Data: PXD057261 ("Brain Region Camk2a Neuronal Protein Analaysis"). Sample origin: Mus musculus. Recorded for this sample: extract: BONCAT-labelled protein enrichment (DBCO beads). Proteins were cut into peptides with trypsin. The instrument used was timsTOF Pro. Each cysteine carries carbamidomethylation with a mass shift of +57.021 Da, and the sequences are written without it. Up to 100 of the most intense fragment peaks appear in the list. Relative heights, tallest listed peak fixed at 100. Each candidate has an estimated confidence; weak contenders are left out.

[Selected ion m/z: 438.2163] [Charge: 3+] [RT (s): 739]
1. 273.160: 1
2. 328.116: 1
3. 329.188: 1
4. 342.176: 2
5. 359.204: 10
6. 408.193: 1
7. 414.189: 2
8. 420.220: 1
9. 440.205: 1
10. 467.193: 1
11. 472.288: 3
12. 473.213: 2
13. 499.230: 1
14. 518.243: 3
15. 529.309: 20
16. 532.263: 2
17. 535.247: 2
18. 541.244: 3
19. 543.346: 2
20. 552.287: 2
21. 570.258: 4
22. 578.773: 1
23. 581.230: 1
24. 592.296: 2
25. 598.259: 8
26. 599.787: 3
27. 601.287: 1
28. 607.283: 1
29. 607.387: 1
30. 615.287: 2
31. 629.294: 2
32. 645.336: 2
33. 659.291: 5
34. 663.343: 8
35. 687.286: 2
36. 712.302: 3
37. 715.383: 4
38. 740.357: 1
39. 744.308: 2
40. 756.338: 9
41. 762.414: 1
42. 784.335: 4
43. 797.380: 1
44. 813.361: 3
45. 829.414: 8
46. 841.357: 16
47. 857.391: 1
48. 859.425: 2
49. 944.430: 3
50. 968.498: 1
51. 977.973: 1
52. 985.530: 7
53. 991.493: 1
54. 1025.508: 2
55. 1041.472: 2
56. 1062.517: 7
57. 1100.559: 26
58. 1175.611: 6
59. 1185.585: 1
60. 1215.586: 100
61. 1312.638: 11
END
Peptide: PDDRGGWGISPR
Posterior probability: 99%
Molecular formula: C56H85N19O18; Calculated monoisotopic mass: 1311.6320 Da; Precursor error: -3.7 ppm; Share of listed intensity explained: 72%; Bond coverage: 9 of 11; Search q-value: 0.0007; Neutral mass: 1311.627 Da; Termini: one end was not made by the enzyme; Order taken from the database: R4-G5, P11-R12
Peaks accounted for: 328.12 -> b3; 342.18 -> y3-NH3; 359.20 -> y3; 467.19 -> b4-NH3; 472.29 -> y4; 529.31 -> y5; 541.24 -> b5; 581.23 -> b6-NH3; 598.26 -> b6; 599.79 -> y11-NH3^2; 715.38 -> y6; 756.34 -> a7; 784.34 -> b7; 813.36 -> a8; 841.36 -> b8; 968.50 -> y9-NH3; 985.53 -> y9; 1041.47 -> b10; 1100.56 -> y10; 1215.59 -> y11; 1312.64 -> precursor